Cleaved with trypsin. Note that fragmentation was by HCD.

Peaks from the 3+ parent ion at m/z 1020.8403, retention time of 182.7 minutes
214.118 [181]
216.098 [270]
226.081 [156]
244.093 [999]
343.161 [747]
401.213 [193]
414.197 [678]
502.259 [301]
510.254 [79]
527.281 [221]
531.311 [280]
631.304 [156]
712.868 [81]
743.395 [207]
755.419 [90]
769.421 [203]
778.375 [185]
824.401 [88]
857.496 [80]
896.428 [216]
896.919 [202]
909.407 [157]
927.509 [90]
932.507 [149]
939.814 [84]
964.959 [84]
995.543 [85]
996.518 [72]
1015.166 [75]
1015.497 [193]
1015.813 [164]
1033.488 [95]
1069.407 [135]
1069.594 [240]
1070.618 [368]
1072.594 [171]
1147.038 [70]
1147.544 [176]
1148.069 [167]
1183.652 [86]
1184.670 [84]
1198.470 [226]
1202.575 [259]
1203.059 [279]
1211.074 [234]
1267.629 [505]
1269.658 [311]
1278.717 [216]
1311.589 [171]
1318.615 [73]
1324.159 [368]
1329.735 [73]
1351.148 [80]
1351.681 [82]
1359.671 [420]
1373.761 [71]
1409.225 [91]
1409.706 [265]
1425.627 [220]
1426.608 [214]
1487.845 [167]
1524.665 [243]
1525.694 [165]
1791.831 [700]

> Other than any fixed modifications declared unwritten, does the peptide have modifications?
Yes; carbamidomethylation on C19.

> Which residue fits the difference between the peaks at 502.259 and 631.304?
The observed gap, 129.045, agrees with the residue mass of glutamate (E), 129.043.

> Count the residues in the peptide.
26 residues in total.

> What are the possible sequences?
NEVAILQNLHHPGIVNLEC(+57.02)MFETPER
Estimated confidence: 99%

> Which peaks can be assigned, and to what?
244.093: b2
343.161: b3
1791.831: y15
414.197: b4
1267.629: y21 2+
1359.671: y23 2+
1324.159: y22 2+
1269.658: b11
502.259: y4
216.098: a2
1202.575: y20-NH3 2+
1524.665: y12
1211.074: y20 2+
1198.470: y9
527.281: b5
1425.627: y11
896.428: y15 2+
1015.497: precursor-NH3 3+ isotope
401.213: y3
778.375: y6
214.118: int. VN
1147.544: y19 2+ isotope
1311.589: y10
909.407: y7
631.304: y5
226.081: b2-H2O
1033.488: y17 2+
1409.225: y24 2+
995.543: b9
939.814: y24 3+
964.959: y16 2+
1351.148: y23-NH3 2+
510.254: b5-NH3
1015.166: precursor-NH3 3+
996.518: b18 2+
1147.038: y19 2+